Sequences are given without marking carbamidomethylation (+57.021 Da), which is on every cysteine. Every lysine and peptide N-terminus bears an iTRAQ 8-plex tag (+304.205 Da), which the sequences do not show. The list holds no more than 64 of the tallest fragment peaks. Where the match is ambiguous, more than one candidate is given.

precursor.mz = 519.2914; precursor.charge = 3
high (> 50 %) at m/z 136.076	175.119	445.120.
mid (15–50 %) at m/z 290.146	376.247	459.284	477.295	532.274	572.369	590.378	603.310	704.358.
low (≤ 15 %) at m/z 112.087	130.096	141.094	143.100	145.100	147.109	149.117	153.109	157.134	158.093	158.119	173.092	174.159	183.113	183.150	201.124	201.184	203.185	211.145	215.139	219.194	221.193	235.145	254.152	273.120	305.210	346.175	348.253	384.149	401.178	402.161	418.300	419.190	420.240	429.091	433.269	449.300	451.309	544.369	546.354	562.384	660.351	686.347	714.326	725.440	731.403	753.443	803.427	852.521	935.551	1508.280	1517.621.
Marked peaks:
- 175.119: y1 +R
- 290.146: y2 +D
- 419.190: y3 +E
- 532.274: y4 +I
- 603.310: y5 +A
- 704.358: y6 +T
- 803.427: y7 +V
- 376.247: b1 +A
- 477.295: b2 +T
- 590.378: b3 +L
- 753.443: b4 +Y
- 852.521: b5 +V
- 158.093: y1-17
- 273.120: y2-17
- 401.178: y3-18
- 402.161: y3-17
- 686.347: y6-18
- 459.284: b2-18
- 572.369: b3-18
- 935.551: b6-18
- 348.253: a1
- 449.300: a2
- 562.384: a3
- 725.440: a4
- 145.100: int(TA-28)
- 173.092: int(TA)
- 183.113: int(VT-18)
- 201.124: int(VT)
- 215.139: int(TL)
- 112.087: immonium R-17
- 136.076: immonium Y
- 305.210: cleaved tag
Peptide: ATLYVTAIEDR (99%)
Mods: only the fixed ones | Calculated monoisotopic mass: 1554.8560 Da | Intensity explained: 71% | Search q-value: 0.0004 | Neutral mass: 1554.852 Da

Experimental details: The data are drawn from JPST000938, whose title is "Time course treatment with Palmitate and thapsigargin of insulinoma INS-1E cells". Sample origin: Rattus rattus. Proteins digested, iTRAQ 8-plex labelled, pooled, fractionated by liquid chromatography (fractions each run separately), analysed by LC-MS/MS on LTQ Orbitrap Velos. Experimental condition: material: INS-1E insulinoma cells; strain: INS-1E. Digestion: trypsin. The instrument in this experiment was LTQ Orbitrap Velos; ions were fragmented by HCD.